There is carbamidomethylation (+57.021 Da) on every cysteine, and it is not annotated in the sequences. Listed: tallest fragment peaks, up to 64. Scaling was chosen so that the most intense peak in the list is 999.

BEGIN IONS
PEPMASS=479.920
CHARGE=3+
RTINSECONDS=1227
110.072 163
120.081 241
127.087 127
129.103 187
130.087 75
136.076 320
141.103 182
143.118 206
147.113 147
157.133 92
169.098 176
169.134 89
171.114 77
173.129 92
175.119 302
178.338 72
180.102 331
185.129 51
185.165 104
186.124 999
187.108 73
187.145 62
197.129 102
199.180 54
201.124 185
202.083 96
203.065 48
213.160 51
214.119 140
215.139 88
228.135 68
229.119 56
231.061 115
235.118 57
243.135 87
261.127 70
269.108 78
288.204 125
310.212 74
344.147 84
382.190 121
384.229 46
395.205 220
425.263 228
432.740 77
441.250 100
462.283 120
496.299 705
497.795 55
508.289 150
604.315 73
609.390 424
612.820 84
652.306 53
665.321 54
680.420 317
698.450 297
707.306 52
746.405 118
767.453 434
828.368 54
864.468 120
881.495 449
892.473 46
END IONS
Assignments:
m/z 110.072: imm(H)
m/z 157.133: int. AI-CO
m/z 175.119: y1
m/z 185.129: int. AI
m/z 186.124: a2
m/z 201.124: int. DL-CO
m/z 202.083: int. NS
m/z 203.065: int. DD-CO
m/z 214.119: b2
m/z 228.135: int. LN
m/z 229.119: int. DL
m/z 231.061: int. DD
m/z 288.204: y2
m/z 344.147: int. DDL
m/z 384.229: y7²⁺
m/z 425.263: y3
m/z 432.740: y8-NH3²⁺
m/z 441.250: y8²⁺
m/z 496.299: y4
m/z 497.795: y9²⁺
m/z 612.820: y11²⁺
m/z 680.420: y6
m/z 767.453: y7
m/z 864.468: y8-NH3
m/z 881.495: y8
Interpretation: NVDDLNSAIAHIR
Reliability: very high
Mods: none; Calculated monoisotopic mass: 1436.7372 Da; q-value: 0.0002; Source protein: Methyl-accepting chemotaxis protein (VC_A0906, Q9KL42); Residues: 565-577; Taxon: Vibrio cholerae; Order not shown by the fragments: N1-V2, A8-I9

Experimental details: The sample material stems from Vibrio cholerae O1 biovar El Tor str. N16961. Digestion enzyme: trypsin. Which instrument? Orbitrap Fusion Lumos.